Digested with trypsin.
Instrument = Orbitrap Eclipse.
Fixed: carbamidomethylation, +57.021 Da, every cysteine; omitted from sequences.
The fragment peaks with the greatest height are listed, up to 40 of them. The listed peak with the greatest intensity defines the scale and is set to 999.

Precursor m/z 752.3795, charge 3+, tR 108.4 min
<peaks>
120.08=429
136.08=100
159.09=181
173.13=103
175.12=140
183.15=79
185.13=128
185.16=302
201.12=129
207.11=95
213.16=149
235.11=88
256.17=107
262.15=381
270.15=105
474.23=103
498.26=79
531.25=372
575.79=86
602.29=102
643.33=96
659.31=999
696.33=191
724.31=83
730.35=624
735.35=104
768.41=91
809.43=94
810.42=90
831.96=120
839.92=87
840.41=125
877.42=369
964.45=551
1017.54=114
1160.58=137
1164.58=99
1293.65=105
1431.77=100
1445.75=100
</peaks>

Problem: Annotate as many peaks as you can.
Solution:
y1 +R	175.12
y2 +S	262.15
y4 +PD	474.23
y5 +G	531.25
y6 +A	602.29
y7 +G	659.31
y8 +A	730.35
y9 +F	877.42
y10 +S	964.45
y12 +SI	1164.58
b2 +VL	213.16
b6	643.33
b11-H2O	1160.58
a2	185.16
int LS-CO	173.13
int LS	201.12
int FS-CO	207.11
int FS	235.11
imm F	120.08

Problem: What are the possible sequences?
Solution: VLSDLDLSTFSISFAGAGPDSR
Certainty: near certain, 99%

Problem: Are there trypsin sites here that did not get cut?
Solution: It has none.

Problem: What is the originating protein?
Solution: Pyridine nucleotide-disulfide oxidoreductase domain-containing protein (TGME49_261030, S8F4E0), residues 710 to 731.

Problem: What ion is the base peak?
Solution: Identity of m/z 659.31: y7 - the last 7 residues (GAGPDSR), charge 1+.